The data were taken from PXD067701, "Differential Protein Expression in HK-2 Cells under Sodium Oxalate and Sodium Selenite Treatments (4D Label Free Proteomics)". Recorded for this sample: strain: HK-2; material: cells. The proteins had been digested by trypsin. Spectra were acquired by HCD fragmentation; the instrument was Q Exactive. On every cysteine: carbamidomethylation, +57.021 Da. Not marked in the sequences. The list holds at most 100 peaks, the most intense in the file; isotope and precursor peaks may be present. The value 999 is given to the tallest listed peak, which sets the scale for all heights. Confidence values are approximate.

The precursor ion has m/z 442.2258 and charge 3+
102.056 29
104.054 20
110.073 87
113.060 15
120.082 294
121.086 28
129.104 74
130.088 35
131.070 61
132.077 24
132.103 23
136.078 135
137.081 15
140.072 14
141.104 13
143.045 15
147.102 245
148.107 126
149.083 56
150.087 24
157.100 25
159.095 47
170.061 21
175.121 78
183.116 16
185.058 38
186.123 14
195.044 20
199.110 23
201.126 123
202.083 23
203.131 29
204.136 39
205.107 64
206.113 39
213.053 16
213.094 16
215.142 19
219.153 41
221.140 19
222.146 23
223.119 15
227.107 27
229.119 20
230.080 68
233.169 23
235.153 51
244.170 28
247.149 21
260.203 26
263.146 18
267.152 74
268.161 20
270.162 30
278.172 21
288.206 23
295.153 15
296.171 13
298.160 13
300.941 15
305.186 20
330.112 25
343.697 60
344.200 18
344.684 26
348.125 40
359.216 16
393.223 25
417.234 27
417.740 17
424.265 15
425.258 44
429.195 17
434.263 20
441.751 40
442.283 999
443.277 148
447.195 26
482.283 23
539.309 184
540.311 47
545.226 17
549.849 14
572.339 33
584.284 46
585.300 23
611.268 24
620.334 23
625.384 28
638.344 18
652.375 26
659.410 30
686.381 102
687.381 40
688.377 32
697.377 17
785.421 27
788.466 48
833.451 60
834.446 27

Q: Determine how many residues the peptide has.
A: The peptide is 11 residues long.

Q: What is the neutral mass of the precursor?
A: 1323.656 Da, which is the difference m/z − 1.00728 multiplied by 3.

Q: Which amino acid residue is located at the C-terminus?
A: The residue is arginine (R).

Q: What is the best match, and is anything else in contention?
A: DNYVFFGGHIR
Match confidence: 0.99

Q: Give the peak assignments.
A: 120.082 (imm F) | 539.309 (y5) | 136.078 (imm Y) | 686.381 (y6) | 110.073 (imm H) | 175.121 (y1) | 230.080 (b2) | 833.451 (y7) | 343.697 (y6++) | 540.311 (y5 isotope) | 687.381 (y6 isotope) | 270.162 (y5++) | 121.086 (imm F isotope) | 417.234 (y7++) | 288.206 (y2) | 202.083 (a2) | 482.283 (y4) | 344.200 (y6++ isotope) | 213.053 (b2-NH3) | 137.081 (imm Y isotope)